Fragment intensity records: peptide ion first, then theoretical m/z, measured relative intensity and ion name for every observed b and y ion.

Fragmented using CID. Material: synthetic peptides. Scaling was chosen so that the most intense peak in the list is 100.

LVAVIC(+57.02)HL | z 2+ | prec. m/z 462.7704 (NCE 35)
132.1019 (1%) [y1]
213.1598 (28%) [b2]
269.1608 (2%) [y2]
271.6414 (1%) [y4^2]
284.1969 (10%) [b3]
321.1756 (1%) [y5^2]
356.6942 (4%) [y6^2]
383.2653 (15%) [b4]
397.2231 (4%) [b7^2]
406.2284 (1%) [y7^2]
429.1915 (10%) [y3]
496.3493 (6%) [b5]
542.2755 (30%) [y4]
641.3439 (16%) [y5]
656.3800 (1%) [b6]
712.3810 (100%) [y6]
793.4389 (1%) [b7]
811.4495 (1%) [y7]

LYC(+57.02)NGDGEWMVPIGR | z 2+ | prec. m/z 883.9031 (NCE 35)
277.1547 (1%) [b2]
345.2245 (1%) [y3]
437.1853 (4%) [b3]
442.2773 (100%) [y4]
494.2577 (2%) [y8^2]
541.3456 (17%) [y5]
551.2283 (1%) [b4]
580.2819 (1%) [y10^2]
608.2497 (3%) [b5]
672.3862 (20%) [y6]
723.2767 (6%) [b6]
745.8294 (17%) [y13^2]
780.2981 (3%) [b7]
827.3610 (11%) [y14^2]
858.4655 (16%) [y7]
909.3407 (5%) [b8]
987.5081 (3%) [y8]
1044.5295 (10%) [y9]
1095.4200 (6%) [b9]
1159.5564 (3%) [y10]
1216.5779 (4%) [y11]
1226.4604 (8%) [b10]
1325.5289 (61%) [b11]
1330.6208 (5%) [y12]
1422.5817 (1%) [b12]
1490.6515 (3%) [y13]
1535.6658 (5%) [b13]
1592.6873 (2%) [b14]

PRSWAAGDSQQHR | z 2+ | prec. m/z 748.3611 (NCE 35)
254.1611 (6%) [b2]
312.1779 (1%) [y2]
341.1932 (1%) [b3]
421.2012 (1%) [b8^2]
440.2365 (1%) [y3]
485.2285 (1%) [y9^2]
527.2725 (1%) [b4]
528.7465 (1%) [b10^2]
568.2950 (1%) [y4]
578.2681 (1%) [y10^2]
592.7758 (4%) [b11^2]
598.3096 (3%) [b5]
621.7842 (1%) [y11^2]
655.3270 (100%) [y5]
661.3052 (4%) [b12^2]
669.3467 (4%) [b6]
699.8347 (12%) [y12^2]
726.3682 (28%) [b7]
770.3540 (4%) [y6]
827.3754 (6%) [y7]
841.3951 (86%) [b8]
898.4126 (9%) [y8]
928.4272 (1%) [b9]
969.4497 (6%) [y9]
1056.4857 (5%) [b10]
1155.5291 (3%) [y10]
1184.5443 (5%) [b11]
1242.5610 (11%) [y11]
1321.6033 (26%) [b12]

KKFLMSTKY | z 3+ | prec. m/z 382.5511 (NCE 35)
129.1022 (8%) [b2^2]
182.0812 (14%) [y1]
202.6364 (1%) [b3^2]
206.1155 (1%) [y3^2]
249.6316 (13%) [y4^2]
257.1972 (1%) [b2]
259.1785 (4%) [b4^2]
315.1518 (14%) [y5^2]
324.6987 (17%) [b5^2]
404.2656 (1%) [b3]
411.2238 (12%) [y3]
418.7386 (1%) [b7^2]
445.2280 (4%) [y7^2]
498.2558 (100%) [y4]
509.2755 (18%) [y8^2]
517.3497 (5%) [b4]
629.2963 (11%) [y5]
648.3901 (2%) [b5]
735.4222 (1%) [b6]
742.3804 (1%) [y6]
836.4698 (1%) [b7]
889.4488 (1%) [y7]

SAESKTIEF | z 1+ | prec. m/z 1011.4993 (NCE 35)
295.1288 (1%) [y2]
375.1510 (11%) [b4]
503.2460 (20%) [b5]
509.2606 (2%) [y4]
604.2937 (27%) [b6]
637.3555 (10%) [y5]
717.3777 (81%) [b7]
724.3876 (22%) [y6]
846.4203 (100%) [b8]
853.4302 (6%) [y7]
924.4673 (1%) [y8]